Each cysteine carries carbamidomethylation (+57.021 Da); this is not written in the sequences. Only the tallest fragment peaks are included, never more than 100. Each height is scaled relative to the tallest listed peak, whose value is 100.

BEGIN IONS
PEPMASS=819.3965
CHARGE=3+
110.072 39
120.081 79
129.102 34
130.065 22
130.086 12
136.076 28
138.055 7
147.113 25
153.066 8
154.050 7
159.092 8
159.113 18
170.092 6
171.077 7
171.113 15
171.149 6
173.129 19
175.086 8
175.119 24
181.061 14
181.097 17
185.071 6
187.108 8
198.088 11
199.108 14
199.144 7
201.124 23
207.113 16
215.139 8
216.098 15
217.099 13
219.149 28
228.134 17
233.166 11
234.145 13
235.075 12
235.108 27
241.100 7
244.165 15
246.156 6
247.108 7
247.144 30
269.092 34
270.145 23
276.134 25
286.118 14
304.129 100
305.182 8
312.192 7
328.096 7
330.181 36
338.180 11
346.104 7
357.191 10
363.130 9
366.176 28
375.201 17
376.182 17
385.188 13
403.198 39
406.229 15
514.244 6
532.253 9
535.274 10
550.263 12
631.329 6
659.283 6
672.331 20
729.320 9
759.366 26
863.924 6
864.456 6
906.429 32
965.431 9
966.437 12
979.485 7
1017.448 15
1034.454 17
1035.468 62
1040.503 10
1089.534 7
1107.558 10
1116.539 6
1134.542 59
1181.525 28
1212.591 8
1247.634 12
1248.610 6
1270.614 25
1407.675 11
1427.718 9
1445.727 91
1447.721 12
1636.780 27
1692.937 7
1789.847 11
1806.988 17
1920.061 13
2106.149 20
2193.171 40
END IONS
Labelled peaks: 110.07 (immonium H), 120.08 (immonium F), 129.10 (y1-H2O), 130.09 (y1-NH3), 147.11 (y1), 159.09 (immonium W), 171.11 (internal PT-CO), 181.10 (internal PT-H2O), 198.09 (internal QS-H2O), 199.11 (internal PT), 207.11 (internal FS-CO), 215.14 (internal TI), 216.10 (internal QS), 217.10 (internal FS-H2O), 219.15 (internal VF-CO), 228.13 (internal VQ), 234.15 (y2), 235.08 (internal SM[+15.9949]), 235.11 (internal FS), 247.14 (internal VF), 276.13 (a2), 286.12 (b2-H2O), 304.13 (b2), 305.18 (y3), 312.19 (internal PTI), 363.13 (internal QSM[+15.9949]), 375.20 (a3), 385.19 (b3-H2O), 403.20 (b3), 406.23 (y4), 532.25 (b4-H2O), 535.27 (y5), 550.26 (b4), 631.33 (b5-H2O), 672.33 (y6), 759.37 (y7), 906.43 (y8), 1035.47 (y9), 1116.54 (y10-H2O), 1134.54 (y10), 1247.63 (y11), 1427.72 (y13-H2O), 1445.73 (y13), 1789.85 (y16-H2O)
Ranked matches:
#1 TW[+15.9949]VFVQSM[+15.9949]PTIVEFSHETASK [0.75]
#2 none of these [0.25]

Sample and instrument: Species in the dataset: Spodoptera frugiperda and Trichoplusia ni. Conditions of this sample: strain: Sf21; material: cells; extract: tryptic peptides, high pH reversed-phase prefractionated; method: MaxQuant Andromeda peak list, HCD FTMS. Protein digestion was performed with trypsin. Fragment m/z values are singly charged equivalents where a charge could be assigned, and as recorded otherwise.